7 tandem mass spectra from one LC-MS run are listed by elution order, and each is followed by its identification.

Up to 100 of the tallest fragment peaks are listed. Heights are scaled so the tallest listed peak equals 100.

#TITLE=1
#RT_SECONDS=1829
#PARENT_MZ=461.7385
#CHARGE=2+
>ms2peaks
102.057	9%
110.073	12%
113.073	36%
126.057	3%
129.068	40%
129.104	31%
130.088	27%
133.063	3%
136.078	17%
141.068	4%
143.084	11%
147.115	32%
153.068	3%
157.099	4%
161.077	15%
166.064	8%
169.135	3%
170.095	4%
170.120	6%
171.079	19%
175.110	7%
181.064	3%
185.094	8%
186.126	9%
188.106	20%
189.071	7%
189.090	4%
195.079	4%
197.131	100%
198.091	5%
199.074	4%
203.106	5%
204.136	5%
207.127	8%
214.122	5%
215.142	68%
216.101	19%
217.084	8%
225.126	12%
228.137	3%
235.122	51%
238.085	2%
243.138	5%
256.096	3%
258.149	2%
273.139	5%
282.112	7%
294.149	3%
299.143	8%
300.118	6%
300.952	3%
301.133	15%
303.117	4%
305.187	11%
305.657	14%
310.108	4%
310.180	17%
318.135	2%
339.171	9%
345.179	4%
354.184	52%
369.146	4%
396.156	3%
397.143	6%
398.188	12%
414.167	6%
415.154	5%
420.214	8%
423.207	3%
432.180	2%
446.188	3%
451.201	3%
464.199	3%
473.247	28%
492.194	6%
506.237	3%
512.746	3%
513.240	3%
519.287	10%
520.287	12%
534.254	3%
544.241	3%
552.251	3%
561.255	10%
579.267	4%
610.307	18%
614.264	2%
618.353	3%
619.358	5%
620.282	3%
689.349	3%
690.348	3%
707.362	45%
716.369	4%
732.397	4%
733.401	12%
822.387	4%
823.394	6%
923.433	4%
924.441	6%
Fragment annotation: [(147.115, "y1"), (204.136, "y2"), (305.187, "y3"), (420.214, "y4"), (519.287, "y5"), (618.353, "y6"), (732.397, "y7"), (189.071, "b2"), (303.117, "b3"), (129.104, "y1-H2O"), (130.088, "y1-NH3"), (186.126, "y2-H2O"), (161.077, "a2"), (520.287, "y5 M+1"), (619.358, "y6 M+1"), (733.401, "y7 M+1")]
Candidates:
1) GMNVVDTGK with an M+2 precursor (confidence 90%)

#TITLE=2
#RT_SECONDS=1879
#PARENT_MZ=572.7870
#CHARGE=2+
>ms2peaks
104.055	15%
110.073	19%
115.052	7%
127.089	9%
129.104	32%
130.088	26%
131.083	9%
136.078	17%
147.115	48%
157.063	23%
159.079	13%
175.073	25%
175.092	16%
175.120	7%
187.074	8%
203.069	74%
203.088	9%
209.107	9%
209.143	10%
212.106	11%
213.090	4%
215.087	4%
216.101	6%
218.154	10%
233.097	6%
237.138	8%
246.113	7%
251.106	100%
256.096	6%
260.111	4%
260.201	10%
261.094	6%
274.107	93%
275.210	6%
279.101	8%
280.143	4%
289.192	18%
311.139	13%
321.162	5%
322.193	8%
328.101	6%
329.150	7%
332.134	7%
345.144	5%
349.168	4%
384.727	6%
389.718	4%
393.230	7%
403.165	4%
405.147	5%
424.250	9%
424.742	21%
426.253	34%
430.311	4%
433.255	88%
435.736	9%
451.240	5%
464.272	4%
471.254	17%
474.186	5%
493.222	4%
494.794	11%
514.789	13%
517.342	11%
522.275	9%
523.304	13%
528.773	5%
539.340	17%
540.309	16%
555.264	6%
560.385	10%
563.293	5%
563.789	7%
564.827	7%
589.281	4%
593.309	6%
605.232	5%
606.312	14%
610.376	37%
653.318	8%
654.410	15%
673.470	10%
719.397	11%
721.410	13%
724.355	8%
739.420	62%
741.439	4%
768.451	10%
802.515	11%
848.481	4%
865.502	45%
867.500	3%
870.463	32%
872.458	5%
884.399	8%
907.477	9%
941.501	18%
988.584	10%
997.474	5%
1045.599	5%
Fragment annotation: [(147.115, "y1"), (218.154, "y2"), (289.192, "y3"), (426.253, "y4"), (539.340, "y5"), (610.376, "y6"), (739.420, "y7"), (870.463, "y8"), (435.736, "y8^2"), (941.501, "y9"), (471.254, "y9^2"), (528.773, "y10^2"), (203.069, "b2"), (274.107, "b3"), (405.147, "b4"), (605.232, "b6"), (129.104, "y1-H2O"), (130.088, "y1-NH3"), (721.410, "y7-H2O"), (256.096, "b3-H2O"), (175.073, "a2"), (246.113, "a3"), (159.079, "int DA-CO"), (175.092, "int AM-CO"), (187.074, "int DA"), (203.088, "int AM"), (209.107, "int HA"), (233.097, "int ME-CO"), (261.094, "int ME"), (280.143, "int HAA"), (322.193, "int AIH"), (332.134, "int AME"), (393.230, "int AIHA"), (451.240, "int EAIH"), (104.055, "Imm-M"), (110.073, "Imm-H")]
Candidates:
1) SDAMEAIHAAK with an M+1 precursor (confidence 99%)

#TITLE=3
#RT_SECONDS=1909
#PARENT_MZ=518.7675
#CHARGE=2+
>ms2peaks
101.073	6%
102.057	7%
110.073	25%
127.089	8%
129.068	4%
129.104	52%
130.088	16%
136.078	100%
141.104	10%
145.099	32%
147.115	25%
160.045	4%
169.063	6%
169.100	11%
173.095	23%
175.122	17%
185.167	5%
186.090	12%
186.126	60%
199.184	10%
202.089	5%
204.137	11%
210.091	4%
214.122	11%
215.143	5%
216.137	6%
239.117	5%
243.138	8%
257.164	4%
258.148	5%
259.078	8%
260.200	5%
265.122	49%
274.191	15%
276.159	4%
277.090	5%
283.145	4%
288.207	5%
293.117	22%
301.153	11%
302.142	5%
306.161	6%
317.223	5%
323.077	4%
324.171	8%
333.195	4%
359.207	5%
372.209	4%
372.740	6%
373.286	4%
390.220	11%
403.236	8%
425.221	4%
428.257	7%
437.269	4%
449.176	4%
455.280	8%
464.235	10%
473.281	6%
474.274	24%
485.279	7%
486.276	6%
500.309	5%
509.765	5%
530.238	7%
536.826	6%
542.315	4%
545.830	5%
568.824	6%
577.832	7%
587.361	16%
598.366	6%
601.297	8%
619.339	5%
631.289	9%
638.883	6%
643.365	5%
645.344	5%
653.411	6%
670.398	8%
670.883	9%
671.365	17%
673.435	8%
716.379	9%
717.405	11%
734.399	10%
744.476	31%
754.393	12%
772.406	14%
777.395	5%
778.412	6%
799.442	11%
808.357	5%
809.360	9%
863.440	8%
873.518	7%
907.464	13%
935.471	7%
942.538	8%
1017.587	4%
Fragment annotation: [(175.122, "y1"), (274.191, "y2"), (403.236, "y3"), (474.274, "y4"), (587.361, "y5"), (734.399, "y6"), (863.440, "y7"), (173.095, "b2"), (302.142, "b3"), (449.176, "b4"), (257.164, "y2-NH3"), (670.398, "y6-CH4SO"), (799.442, "y7-CH4SO"), (145.099, "a2"), (102.057, "Imm-E")]
Candidates:
1) TAEM[Oxidation]IAEVR with an M+1 precursor (confidence 95%)

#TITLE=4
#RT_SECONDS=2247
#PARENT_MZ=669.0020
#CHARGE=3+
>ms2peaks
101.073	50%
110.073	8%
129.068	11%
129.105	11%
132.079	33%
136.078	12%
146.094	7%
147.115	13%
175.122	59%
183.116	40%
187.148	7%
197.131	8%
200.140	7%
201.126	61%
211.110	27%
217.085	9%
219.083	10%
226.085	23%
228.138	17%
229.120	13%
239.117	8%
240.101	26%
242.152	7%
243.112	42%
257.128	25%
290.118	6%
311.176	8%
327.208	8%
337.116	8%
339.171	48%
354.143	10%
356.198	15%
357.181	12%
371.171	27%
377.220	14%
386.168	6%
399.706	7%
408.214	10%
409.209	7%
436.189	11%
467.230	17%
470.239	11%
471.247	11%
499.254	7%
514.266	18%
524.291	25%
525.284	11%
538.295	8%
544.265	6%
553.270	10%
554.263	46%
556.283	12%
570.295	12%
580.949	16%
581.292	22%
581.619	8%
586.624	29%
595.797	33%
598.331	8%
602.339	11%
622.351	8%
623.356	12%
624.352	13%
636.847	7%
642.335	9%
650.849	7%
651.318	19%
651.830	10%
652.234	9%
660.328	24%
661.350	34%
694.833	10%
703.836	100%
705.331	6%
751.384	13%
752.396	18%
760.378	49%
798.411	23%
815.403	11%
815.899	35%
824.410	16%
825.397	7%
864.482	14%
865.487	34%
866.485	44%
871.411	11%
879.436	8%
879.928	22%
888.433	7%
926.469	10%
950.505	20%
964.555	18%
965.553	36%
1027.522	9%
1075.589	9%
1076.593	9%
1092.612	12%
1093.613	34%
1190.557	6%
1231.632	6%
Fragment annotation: [(175.122, "y1"), (377.220, "y3"), (524.291, "y4"), (661.350, "y5"), (798.411, "y6"), (399.706, "y6^2"), (926.469, "y7"), (1027.522, "y8"), (514.266, "y8^2"), (595.797, "y9^2"), (660.328, "y10^2"), (703.836, "y11^2"), (760.378, "y12^2"), (824.410, "y13^2"), (888.433, "y14^2"), (229.120, "b2"), (357.181, "b3"), (598.331, "b5"), (651.318, "y10-H2O^2"), (694.833, "y11-H2O^2"), (815.403, "y13-H2O^2"), (815.899, "y13-NH3^2"), (879.436, "y14-H2O^2"), (879.928, "y14-NH3^2"), (211.110, "b2-H2O"), (339.171, "b3-H2O"), (467.230, "b4-H2O"), (581.292, "b5-NH3"), (201.126, "a2"), (200.140, "int VQ-CO"), (217.085, "int SE"), (228.138, "int VQ"), (242.152, "int QL"), (257.128, "int QQ"), (356.198, "int VQQ"), (101.073, "Imm-Q"), (110.073, "Imm-H"), (136.078, "Imm-Y")]
Candidates:
1) EVQQLSEYTQHHFTTR with an M+1 precursor (confidence 99%)

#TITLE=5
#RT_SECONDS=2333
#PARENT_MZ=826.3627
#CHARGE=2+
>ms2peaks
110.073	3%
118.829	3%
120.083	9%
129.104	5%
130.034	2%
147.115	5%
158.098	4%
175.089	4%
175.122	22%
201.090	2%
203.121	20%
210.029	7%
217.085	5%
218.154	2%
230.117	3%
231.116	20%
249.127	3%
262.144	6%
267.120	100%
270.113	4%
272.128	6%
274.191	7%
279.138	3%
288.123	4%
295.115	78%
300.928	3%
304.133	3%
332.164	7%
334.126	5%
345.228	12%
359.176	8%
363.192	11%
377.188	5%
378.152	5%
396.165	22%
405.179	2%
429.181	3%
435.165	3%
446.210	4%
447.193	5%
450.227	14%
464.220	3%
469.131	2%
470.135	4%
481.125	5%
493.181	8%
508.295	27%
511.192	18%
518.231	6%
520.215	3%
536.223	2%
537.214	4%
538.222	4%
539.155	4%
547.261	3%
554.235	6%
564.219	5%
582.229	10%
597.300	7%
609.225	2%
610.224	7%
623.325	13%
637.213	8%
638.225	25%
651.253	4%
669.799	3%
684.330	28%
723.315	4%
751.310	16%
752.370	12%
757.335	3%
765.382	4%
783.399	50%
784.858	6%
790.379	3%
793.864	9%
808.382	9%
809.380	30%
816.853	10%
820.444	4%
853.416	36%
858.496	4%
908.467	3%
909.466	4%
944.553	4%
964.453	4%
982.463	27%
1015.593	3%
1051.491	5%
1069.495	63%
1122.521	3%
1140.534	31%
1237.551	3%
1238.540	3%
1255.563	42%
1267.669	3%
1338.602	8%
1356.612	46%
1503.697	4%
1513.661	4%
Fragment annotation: [(175.122, "y1"), (274.191, "y2"), (345.228, "y3"), (508.295, "y4"), (623.325, "y5"), (752.370, "y6"), (853.416, "y7"), (982.463, "y8"), (1069.495, "y9"), (1140.534, "y10"), (1255.563, "y11"), (1356.612, "y12"), (295.115, "b2"), (396.165, "b3"), (511.192, "b4"), (582.229, "b5"), (964.453, "y8-H2O"), (1051.491, "y9-H2O"), (1122.521, "y10-H2O"), (1237.551, "y11-H2O"), (1238.540, "y11-NH3"), (1338.602, "y12-H2O"), (669.799, "y12-H2O^2"), (231.116, "b2-CH4SO"), (332.164, "b3-CH4SO"), (378.152, "b3-H2O"), (447.193, "b4-CH4SO"), (493.181, "b4-H2O"), (518.231, "b5-CH4SO"), (564.219, "b5-H2O"), (651.253, "b6-H2O"), (267.120, "a2"), (554.235, "a5"), (793.864, "precursor-CH4SO^2"), (816.853, "precursor-H2O^2"), (217.085, "int TD"), (249.127, "int FT"), (270.113, "int TDA-H2O"), (288.123, "int TDA"), (120.083, "Imm-F")]
Candidates:
1) M[Oxidation]FTDASETEDYAVR with an M+1 precursor (confidence 99%)

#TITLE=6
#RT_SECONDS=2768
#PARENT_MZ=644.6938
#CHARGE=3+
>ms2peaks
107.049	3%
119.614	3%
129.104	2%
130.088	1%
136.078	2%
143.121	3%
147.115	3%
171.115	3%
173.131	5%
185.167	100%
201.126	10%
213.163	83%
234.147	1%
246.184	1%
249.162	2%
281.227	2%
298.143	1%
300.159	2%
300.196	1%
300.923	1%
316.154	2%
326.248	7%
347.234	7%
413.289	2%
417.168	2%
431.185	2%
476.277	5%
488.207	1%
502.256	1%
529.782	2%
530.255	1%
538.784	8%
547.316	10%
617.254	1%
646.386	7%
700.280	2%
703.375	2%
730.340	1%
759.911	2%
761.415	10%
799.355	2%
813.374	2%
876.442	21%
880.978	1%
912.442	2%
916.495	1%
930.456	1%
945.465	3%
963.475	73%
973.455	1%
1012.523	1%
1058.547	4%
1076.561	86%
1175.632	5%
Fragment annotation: [(147.115, "y1"), (234.147, "y2"), (347.234, "y3"), (703.375, "y12^2"), (759.911, "y13^2"), (880.978, "y15^2"), (916.495, "y16^2"), (171.115, "b2"), (300.159, "b3"), (129.104, "y1-H2O"), (130.088, "y1-NH3"), (143.121, "a2")]
Candidates:
1) VAELLSEKETLENQLSK with an M+1 precursor (confidence 90%)

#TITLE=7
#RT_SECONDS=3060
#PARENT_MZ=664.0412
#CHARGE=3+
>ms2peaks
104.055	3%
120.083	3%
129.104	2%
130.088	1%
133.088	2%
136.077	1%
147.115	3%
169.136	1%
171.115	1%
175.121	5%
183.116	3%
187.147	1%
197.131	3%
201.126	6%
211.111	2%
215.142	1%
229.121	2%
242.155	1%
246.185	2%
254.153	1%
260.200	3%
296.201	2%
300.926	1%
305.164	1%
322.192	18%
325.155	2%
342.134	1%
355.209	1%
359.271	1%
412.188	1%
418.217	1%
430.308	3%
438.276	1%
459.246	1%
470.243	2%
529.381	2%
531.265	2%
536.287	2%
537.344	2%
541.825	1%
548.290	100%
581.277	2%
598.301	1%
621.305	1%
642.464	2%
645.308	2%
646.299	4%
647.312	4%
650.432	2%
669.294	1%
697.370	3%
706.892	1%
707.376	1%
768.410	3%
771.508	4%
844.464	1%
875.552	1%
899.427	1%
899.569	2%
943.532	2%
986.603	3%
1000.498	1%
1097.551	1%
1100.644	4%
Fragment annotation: [(147.115, "y1"), (355.209, "y3"), (470.243, "y4"), (598.301, "y5"), (697.370, "y6"), (768.410, "y7"), (1000.498, "y9"), (1097.551, "y10"), (621.305, "y12^2"), (197.131, "b2"), (296.201, "b3"), (537.344, "b5"), (650.432, "b6"), (129.104, "y1-H2O"), (130.088, "y1-NH3"), (581.277, "y5-NH3"), (875.552, "b9-H2O"), (169.136, "a2"), (104.055, "Imm-M")]
Candidates:
1) VPVIQIVGSPTMAVQN[Deamidated]AHK (confidence 90%)

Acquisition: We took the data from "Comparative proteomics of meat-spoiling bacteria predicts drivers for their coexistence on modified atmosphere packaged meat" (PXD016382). Recorded for this sample: material: bacterial cells; medium: meat simulation medium; time: exponential growth phase. The peptides come from proteins digested with trypsin. Fragmentation by HCD; spectra measured on Q Exactive HF-X.